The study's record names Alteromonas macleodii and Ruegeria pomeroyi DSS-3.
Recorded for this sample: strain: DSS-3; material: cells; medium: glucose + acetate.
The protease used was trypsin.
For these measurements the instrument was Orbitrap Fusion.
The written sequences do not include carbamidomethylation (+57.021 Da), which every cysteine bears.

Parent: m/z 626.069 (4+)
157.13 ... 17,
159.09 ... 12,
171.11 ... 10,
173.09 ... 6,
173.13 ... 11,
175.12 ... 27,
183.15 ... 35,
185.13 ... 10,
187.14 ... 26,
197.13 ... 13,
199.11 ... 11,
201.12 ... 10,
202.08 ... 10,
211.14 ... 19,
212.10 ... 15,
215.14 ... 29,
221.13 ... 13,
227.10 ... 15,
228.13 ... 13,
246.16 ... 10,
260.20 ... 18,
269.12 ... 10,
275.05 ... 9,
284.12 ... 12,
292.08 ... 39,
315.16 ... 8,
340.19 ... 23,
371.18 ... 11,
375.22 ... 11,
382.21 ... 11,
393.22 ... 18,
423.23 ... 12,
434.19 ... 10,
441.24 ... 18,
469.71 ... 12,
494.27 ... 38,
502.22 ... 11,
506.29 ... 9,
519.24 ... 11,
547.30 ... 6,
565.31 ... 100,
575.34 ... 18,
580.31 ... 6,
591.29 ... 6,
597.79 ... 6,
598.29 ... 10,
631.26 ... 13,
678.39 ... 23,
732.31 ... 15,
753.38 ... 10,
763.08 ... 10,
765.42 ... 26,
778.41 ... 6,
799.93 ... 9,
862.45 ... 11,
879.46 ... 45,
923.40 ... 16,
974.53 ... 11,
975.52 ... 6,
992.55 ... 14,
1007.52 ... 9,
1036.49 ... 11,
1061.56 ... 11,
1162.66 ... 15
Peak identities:
y1 +R: 175.12
y2 +A: 246.16
y3 +F: 393.22
y4 +T: 494.27
y5 +A: 565.31
y6 +L: 678.39
y7 +S: 765.42
y8 +N: 879.46
y9 +I: 992.55
y11 +GL: 1162.66
b2 +MC: 292.08
b4 +PI: 502.22
b5 +E: 631.26
b6 +T: 732.31
y5-H2O: 547.30
y8-NH3: 862.45
y9-H2O: 974.53
y9-NH3: 975.52
LA-CO internal: 157.13
IG internal: 171.11
AT internal: 173.09
SL-CO internal: 173.13
PI-CO internal: 183.15
LA internal: 185.13
TP internal: 199.11
SL internal: 201.12
NS internal: 202.08
PI internal: 211.14
PN internal: 212.10
PE internal: 227.10
NI internal: 228.13
GPN internal: 269.12
PEG internal: 284.12
INS internal: 315.16
PIE internal: 340.19
CPI internal: 371.18
GPNI internal: 382.21
PIET internal: 441.24
Possible identities:
1. MCPIETPEGPNIGLINSLATFAR: 99%
PTMs: only the fixed ones; Bonds covered: 14 of 22; Taxon: Ruegeria pomeroyi; Precursor neutral mass: 2500.247 Da